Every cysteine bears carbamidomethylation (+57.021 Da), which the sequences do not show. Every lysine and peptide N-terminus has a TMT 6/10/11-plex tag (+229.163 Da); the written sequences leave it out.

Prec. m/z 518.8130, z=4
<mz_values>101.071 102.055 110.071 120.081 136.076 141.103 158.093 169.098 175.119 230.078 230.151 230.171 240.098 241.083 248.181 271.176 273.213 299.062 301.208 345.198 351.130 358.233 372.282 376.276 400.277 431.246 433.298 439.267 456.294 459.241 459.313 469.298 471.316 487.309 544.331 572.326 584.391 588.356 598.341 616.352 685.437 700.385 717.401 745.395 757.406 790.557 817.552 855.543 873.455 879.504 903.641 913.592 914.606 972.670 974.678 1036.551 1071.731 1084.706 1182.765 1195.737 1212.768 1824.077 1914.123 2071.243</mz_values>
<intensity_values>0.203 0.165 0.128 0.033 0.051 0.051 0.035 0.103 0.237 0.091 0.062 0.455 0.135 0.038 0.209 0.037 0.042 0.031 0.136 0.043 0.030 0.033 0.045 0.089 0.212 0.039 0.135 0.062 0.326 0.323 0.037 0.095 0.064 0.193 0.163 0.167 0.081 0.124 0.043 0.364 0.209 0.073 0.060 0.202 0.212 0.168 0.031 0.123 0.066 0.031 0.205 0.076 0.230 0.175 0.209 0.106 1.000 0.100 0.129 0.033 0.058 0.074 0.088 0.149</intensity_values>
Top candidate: AVSEEQQPALKGK - secure, 99%
Modified residues: only the fixed ones; Formula: C83[13C]12H161N20[15N]3O27; Explained intensity: 50%; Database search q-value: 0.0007; Source protein: ATP-binding cassette sub-family F member 1 (ABCF1, Q8NE71); Order not shown by the fragments: none
Peaks accounted for:
376.28 y1 +K
433.30 y2 +G
790.56 y3 +K
903.64 y4 +L
974.68 y5 +A
1071.73 y6 +P
301.21 b1 +A
400.28 b2 +V
487.31 b3 +S
616.35 b4 +E
745.40 b5 +E
873.46 b6 +Q
1182.77 y7-NH3
469.30 b3-H2O
598.34 b4-H2O
273.21 a1
372.28 a2
459.31 a3
588.36 a4
717.40 a5
101.07 imm. Q
102.06 imm. E
230.17 cleaved tag

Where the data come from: Organism(s): Homo sapiens. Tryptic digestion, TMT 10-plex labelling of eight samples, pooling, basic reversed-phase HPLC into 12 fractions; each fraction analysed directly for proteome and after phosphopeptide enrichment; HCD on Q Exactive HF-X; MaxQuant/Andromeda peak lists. Recorded for this sample: strain: iPSC line with NKX2-1 GFP and SFTPC tdTomato reporters; material: iPSC-derived alveolar epithelial type 2 cells; genotype: doxycycline-inducible KRAS G12D in AAVS1; extract: whole proteome; tmt mix: doxycycline vs vehicle. Protease: trypsin. The data come from Q Exactive HF-X. Fragments with a clear isotope pattern were recalculated as singly charged ions.